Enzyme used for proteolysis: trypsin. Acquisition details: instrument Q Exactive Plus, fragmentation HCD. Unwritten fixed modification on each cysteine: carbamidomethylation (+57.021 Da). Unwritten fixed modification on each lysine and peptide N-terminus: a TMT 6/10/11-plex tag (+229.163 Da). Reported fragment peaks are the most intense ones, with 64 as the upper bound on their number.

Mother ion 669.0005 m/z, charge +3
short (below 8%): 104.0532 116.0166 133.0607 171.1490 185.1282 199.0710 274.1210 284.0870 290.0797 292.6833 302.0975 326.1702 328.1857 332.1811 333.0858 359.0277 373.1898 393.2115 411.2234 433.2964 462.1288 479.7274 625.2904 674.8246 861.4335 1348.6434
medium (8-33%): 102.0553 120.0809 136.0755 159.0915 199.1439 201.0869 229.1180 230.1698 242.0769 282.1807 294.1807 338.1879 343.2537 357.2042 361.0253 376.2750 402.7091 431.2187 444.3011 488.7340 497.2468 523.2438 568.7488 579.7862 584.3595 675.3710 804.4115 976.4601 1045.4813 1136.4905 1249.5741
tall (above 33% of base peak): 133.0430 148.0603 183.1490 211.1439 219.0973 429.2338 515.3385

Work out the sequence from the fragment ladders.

In neutral form, the 3+ precursor at m/z 669.0005 has a mass of 2003.980 Da.

Stepping through the y ions from the C-terminus, beginning from water plus a proton (19.018):
y1 148.0603: +129.0425 = E
y2 219.0973: +71.0370 = A
y3 332.1811: +113.0838 = L/I
y4 429.2338: +97.0527 = P
Gap from the last y ion to MH+: 1575.75 = a gap of unknown composition

In the b series, reading runs from the N-terminus and begins at a proton (1.007):
b1 343.2537: +342.2464 = L/I with the terminal +229.16
b2 444.3011: +101.0474 = T
b3 515.3385: +71.0374 = A
b4 675.3710: +160.0325 = C(+57.02)
b5 804.4115: +129.0405 = E
b6 861.4335: +57.0220 = G
b7 976.4601: +115.0266 = D
b8 1136.4905: +160.0304 = C(+57.02)
b9 1249.5741: +113.0836 = L/I
b10 1348.6434: +99.0693 = V

Joining the ladders at b 1348.6434 and y 429.2338: 228.12 = possibly D + L/I, or E + V

Result: LTACEGDCLV[228.12 Da]PLAE, incomplete where a mass is shown. Any L could be I.

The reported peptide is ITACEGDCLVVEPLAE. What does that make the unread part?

VE accounts for the 228.12 gap (calc. 228.111).
Calculated mass 2003.975 Da; observed 2003.980 Da.

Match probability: 99%
Fragment assignments: 148.06 is y1, 219.10 is y2, 332.18 is y3, 429.23 is y4, 343.25 is b1, 444.30 is b2, 515.34 is b3, 675.37 is b4, 804.41 is b5, 861.43 is b6, 976.46 is b7, 1136.49 is b8, 1249.57 is b9, 1348.64 is b10, 201.09 is y2-H2O, 411.22 is y4-H2O, 171.15 is VV-CO internal, 183.15 is PL-CO internal, 185.13 is LA internal, 199.14 is VV internal, 211.14 is PL internal, 229.12 is VE internal, 274.12 is CL internal, 282.18 is PLA internal, 284.09 is EGD-H2O internal, 290.08 is CE internal, 302.10 is EGD internal, 326.17 is VEP internal, 328.19 is VVE internal, 333.09 is GDC internal, 373.19 is CLV internal, 462.13 is CEGD internal, 102.06 is imm(E), 133.04 is imm(C(cam)), 230.17 is cleaved tag